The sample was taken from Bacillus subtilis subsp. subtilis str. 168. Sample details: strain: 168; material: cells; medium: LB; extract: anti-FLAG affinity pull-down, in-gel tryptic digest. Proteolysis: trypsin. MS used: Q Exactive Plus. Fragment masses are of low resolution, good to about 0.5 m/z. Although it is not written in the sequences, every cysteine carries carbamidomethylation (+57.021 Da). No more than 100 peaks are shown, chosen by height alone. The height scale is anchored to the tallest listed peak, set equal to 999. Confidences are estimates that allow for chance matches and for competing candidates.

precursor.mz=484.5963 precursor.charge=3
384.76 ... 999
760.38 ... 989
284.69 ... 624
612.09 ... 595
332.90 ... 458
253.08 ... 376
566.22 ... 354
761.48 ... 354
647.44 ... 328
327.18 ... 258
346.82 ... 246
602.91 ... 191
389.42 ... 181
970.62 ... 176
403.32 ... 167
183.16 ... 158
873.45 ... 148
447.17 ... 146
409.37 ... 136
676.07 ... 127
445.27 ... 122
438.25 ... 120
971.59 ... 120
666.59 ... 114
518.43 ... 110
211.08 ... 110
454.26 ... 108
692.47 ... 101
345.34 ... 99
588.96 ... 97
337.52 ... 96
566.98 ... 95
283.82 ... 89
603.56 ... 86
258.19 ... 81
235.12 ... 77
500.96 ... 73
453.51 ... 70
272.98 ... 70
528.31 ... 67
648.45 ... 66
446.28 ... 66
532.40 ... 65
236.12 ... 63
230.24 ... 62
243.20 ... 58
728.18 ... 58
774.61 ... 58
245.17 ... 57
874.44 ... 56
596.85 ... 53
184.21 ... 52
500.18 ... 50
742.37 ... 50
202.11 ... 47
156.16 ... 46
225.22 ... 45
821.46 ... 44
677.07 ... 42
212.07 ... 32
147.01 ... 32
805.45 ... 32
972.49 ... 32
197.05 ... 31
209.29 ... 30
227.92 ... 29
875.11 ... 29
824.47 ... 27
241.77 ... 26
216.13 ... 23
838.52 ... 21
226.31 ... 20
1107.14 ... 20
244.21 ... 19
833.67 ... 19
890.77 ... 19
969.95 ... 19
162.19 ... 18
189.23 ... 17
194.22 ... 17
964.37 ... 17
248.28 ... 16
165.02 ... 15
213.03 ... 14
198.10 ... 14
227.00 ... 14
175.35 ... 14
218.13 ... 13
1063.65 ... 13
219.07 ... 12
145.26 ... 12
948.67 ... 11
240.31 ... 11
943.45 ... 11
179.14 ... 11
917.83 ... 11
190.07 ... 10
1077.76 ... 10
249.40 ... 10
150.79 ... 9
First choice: TKDHPLIEELEK, confident
Modifications: none; Formula: C64H106N16O22; Precursor error: +0.2 ppm; Backbone bonds with an ion: 10 of 11; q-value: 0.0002; Taxon: Bacillus subtilis; Residues the ladder does not order: E11-K12
Matched peaks: 389.42 (y3), 518.43 (y4), 647.44 (y5), 760.38 (y6), 873.45 (y7), 970.62 (y8), 612.09 (y10^2), 676.07 (y11^2), 230.24 (b2), 345.34 (b3), 241.77 (b4^2), 692.47 (b6), 346.82 (b6^2), 805.45 (b7), 403.32 (b7^2), 532.40 (b9^2), 588.96 (b10^2), 258.19 (y2-18), 602.91 (y10-18^2), 327.18 (b3-18), 454.26 (a4), 648.45 (y5+i), 761.48 (y6+i), 874.44 (y7+i), 971.59 (y8+i)